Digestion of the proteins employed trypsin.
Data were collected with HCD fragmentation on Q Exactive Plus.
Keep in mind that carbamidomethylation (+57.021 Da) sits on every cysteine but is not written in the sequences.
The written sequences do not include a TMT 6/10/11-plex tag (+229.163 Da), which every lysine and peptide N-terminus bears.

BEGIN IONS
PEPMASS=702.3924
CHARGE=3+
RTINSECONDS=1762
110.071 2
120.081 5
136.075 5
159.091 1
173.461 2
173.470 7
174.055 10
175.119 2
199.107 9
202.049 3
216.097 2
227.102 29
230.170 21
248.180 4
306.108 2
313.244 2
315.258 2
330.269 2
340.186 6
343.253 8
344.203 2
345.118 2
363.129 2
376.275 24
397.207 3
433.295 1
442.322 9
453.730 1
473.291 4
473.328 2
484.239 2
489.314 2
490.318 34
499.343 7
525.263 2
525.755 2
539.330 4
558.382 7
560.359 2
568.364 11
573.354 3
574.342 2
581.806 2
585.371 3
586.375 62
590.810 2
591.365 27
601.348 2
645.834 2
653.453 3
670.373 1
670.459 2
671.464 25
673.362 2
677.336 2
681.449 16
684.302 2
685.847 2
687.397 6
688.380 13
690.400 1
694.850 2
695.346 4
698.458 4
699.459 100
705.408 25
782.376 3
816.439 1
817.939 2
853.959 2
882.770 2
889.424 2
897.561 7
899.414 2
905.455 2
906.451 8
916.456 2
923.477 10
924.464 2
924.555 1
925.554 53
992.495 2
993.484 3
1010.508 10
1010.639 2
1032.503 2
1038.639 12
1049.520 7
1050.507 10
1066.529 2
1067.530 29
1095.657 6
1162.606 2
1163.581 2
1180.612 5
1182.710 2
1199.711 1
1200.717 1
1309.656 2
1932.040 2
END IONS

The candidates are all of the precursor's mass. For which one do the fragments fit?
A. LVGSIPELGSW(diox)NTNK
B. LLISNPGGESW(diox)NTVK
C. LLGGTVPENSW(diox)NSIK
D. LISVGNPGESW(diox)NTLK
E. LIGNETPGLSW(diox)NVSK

Choice A (LVGSIPELGSW(diox)NTNK). The b and y ions that match come to 18 for A, 3 for B, 2 for C, 3 for D and 2 for E.

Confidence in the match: probable
Fragment ions:
| m/z | ion |
|---|---|
| 699.459 | b5 |
| 586.375 | b4 |
| 925.554 | b7 |
| 490.318 | y2 |
| 227.102 | PE internal |
| 1067.530 | y7 |
| 591.365 | y3 |
| 705.408 | y4 |
| 671.464 | a5 |
| 376.275 | y1 |
| 230.170 | cleaved tag |
| 681.449 | b5-H2O |
| 688.380 | y4-NH3 |
| 1038.639 | b8 |
| 568.364 | b4-H2O |
| 1050.507 | y7-NH3 |
| 1010.508 | y6 |
| 923.477 | y5 |
| 442.322 | b2 |
| 199.107 | PE-CO internal |
| 343.253 | b1 |
| 906.451 | y5-NH3 |
| 499.343 | b3 |
| 1049.520 | y7-H2O |
| 897.561 | a7 |
| 558.382 | a4 |
| 340.186 | IPE internal |
| 1095.657 | b9 |
| 687.397 | y4-H2O |
| 1180.612 | y8 |
| 473.291 | y2-NH3 |
| 695.346 | y10-NH3(2+) |
| 993.484 | y6-NH3 |
| 397.207 | PELG internal |
| 573.354 | y3-H2O |
| 1163.581 | y8-NH3 |
| 315.258 | a1 |
| 694.850 | y10-H2O(2+) |
| 363.129 | GSW(diox) internal |
| 1162.606 | y8-H2O |
| 581.806 | y8-H2O(2+) |
| 345.118 | GSW(diox)-H2O internal |
| 216.097 | NT internal |
| 992.495 | y6-H2O |
| 306.108 | SW(diox) internal |
| 525.755 | y7-NH3(2+) |
| 1309.656 | y9 |
| 590.810 | y8(2+) |
| 1010.639 | a8 |
| 574.342 | y3-NH3 |
| 344.203 | y4-H2O(2+) |
| 525.263 | y7-H2O(2+) |
| 484.239 | PELGS internal |
| 159.091 | immonium W |
| 453.730 | y5-NH3(2+) |